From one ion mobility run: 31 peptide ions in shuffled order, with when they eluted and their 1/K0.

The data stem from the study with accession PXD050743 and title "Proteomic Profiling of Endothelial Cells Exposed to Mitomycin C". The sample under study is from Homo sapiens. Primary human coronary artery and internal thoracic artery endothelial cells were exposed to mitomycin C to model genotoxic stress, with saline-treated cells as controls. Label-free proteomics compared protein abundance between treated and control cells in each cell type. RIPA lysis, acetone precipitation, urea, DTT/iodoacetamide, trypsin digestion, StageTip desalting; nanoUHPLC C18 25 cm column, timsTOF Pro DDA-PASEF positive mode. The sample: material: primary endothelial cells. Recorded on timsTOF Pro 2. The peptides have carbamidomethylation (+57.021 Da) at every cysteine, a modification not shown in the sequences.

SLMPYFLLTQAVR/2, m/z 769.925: 60.6 min, 1/K0 1.014
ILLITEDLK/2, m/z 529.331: 43.9 min, 1/K0 0.858
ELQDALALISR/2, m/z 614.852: 47.7 min, 1/K0 0.917
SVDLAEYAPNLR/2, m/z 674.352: 38.6 min, 1/K0 0.938
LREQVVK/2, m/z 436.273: 7.4 min, 1/K0 0.800
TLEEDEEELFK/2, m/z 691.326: 35.1 min, 1/K0 1.020
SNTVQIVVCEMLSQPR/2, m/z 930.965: 56.4 min, 1/K0 1.126
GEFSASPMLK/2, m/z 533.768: 25.4 min, 1/K0 0.858
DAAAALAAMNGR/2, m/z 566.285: 24.4 min, 1/K0 0.918
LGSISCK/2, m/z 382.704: 8.8 min, 1/K0 0.713
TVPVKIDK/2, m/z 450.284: 11.4 min, 1/K0 0.794
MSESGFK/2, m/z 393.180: 9.0 min, 1/K0 0.717
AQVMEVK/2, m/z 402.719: 10.8 min, 1/K0 0.758
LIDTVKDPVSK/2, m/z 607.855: 16.8 min, 1/K0 0.919
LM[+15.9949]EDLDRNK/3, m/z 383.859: 8.0 min, 1/K0 0.717
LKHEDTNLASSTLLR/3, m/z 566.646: 21.0 min, 1/K0 0.809
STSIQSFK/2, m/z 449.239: 13.3 min, 1/K0 0.798
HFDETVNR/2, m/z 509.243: 7.8 min, 1/K0 0.821
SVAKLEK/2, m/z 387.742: 6.4 min, 1/K0 0.767
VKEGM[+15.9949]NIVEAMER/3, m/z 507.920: 21.7 min, 1/K0 0.755
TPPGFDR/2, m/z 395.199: 10.8 min, 1/K0 0.734
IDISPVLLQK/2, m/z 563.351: 42.0 min, 1/K0 0.858
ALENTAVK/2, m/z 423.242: 8.7 min, 1/K0 0.761
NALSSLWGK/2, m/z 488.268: 36.4 min, 1/K0 0.800
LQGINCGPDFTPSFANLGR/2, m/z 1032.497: 49.4 min, 1/K0 1.144
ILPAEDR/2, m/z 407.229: 10.4 min, 1/K0 0.748
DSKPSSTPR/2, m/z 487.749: 4.1 min, 1/K0 0.815
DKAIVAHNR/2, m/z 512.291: 5.4 min, 1/K0 0.817
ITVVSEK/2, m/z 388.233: 10.8 min, 1/K0 0.713
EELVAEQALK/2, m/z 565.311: 21.0 min, 1/K0 0.871
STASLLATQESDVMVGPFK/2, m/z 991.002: 50.3 min, 1/K0 1.156